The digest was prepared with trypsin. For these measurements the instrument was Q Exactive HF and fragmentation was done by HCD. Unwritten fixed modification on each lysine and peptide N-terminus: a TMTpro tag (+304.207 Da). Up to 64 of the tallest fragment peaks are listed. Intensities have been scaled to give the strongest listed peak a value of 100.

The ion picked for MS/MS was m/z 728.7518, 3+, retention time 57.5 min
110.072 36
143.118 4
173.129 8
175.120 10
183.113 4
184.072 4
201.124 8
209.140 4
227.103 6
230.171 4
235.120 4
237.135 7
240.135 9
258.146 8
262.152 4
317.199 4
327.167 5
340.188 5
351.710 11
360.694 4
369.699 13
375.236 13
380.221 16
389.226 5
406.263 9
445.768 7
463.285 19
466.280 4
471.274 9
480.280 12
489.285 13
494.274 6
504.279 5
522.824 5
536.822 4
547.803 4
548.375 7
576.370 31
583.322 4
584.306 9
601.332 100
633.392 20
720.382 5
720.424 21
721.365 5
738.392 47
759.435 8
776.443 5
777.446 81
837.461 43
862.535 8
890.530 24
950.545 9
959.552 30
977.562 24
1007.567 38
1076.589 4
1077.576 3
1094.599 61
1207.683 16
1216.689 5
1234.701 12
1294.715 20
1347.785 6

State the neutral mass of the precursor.
By the relation M = (m/z − 1.00728) × 3, M is 2183.234 Da.

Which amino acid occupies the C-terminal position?
R (arginine).

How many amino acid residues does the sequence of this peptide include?
Residue count: 19.

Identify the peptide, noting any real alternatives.
TGIGSGLSLSGIVHPELSR
Est. probability: 99%

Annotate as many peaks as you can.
{"175.120": "y1", "262.152": "y2", "375.236": "y3", "504.279": "y4", "601.332": "y5", "738.392": "y6", "369.699": "y6++", "837.461": "y7", "950.545": "y8", "1007.567": "y9", "1094.599": "y10", "547.803": "y10++", "1207.683": "y11", "1294.715": "y12", "406.263": "b1", "463.285": "b2", "576.370": "b3", "633.392": "b4", "720.424": "b5", "777.446": "b6", "890.530": "b7", "977.562": "b8", "1234.701": "b11", "1347.785": "b12", "583.322": "y5-H2O", "584.306": "y5-NH3", "720.382": "y6-H2O", "721.365": "y6-NH3", "360.694": "y6-H2O++", "1076.589": "y10-H2O", "1077.576": "y10-NH3", "759.435": "b6-H2O", "959.552": "b8-H2O", "1216.689": "b11-H2O", "548.375": "a3", "862.535": "a7", "173.129": "LS-CO internal", "183.113": "LS-H2O internal", "201.124": "LS internal", "209.140": "VH-CO internal", "227.103": "PE internal", "235.120": "HP internal", "237.135": "VH internal", "240.135": "IGS-H2O internal", "258.146": "IGS internal", "340.188": "PEL internal", "110.072": "immonium H"}

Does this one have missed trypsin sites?
No, none.

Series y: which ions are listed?
y1, y2, y3, y4, y5, y6, y7, y8, y9, y10, y11 and y12.